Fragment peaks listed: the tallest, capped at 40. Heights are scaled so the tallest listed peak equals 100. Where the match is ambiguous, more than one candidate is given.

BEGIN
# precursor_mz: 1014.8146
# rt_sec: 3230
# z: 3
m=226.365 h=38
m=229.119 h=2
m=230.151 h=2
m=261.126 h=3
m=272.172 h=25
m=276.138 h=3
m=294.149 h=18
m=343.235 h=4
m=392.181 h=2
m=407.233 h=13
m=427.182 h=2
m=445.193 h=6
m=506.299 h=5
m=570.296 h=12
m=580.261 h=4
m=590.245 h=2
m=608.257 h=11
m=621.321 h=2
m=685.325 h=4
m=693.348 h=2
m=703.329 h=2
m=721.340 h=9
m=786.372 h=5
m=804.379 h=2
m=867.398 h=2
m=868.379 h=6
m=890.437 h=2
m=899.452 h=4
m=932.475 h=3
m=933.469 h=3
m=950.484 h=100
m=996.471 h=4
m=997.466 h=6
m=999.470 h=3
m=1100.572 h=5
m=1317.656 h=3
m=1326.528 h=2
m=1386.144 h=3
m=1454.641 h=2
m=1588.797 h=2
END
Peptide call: WMNVGHEDDELKPYVEPLPDYKDPR - 60%
Measured neutral mass: 3041.422 Da
Fragment matches:
272.172  y2+
890.437  y7+
1100.572  y9+
1326.528  b11+
1386.144  b23++
1454.641  b12+
1588.797  y13+

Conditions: The sample analysed here came from Homo sapiens. Sample conditions: strain: MCF7; material: cells; extract: pan-14-3-3 immunoprecipitation. Protein cleavage by trypsin. Spectra were acquired by HCD fragmentation; the instrument was Orbitrap Exploris 480.